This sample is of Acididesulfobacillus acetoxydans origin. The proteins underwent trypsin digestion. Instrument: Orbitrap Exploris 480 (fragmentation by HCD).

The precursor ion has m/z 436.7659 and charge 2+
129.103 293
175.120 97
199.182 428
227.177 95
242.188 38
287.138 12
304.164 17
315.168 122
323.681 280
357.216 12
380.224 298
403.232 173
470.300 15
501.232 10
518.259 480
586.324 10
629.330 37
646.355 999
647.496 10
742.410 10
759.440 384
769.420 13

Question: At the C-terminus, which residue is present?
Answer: That is arginine (R).

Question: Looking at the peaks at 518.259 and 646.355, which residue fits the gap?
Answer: With a residue mass of 128.095, lysine (K) matches the gap of 128.096.

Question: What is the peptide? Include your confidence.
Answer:
  ILKDVER (0.99)

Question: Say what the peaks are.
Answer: 175.12 -> y1; 304.16 -> y2; 403.23 -> y3; 518.26 -> y4; 646.36 -> y5; 323.68 -> y5^2; 759.44 -> y6; 380.22 -> y6^2; 227.18 -> b2; 470.30 -> b4; 287.14 -> y2-NH3; 501.23 -> y4-NH3; 629.33 -> y5-NH3; 315.17 -> y5-NH3^2; 742.41 -> y6-NH3; 199.18 -> a2; 242.19 -> int(LK); 357.22 -> int(LKD)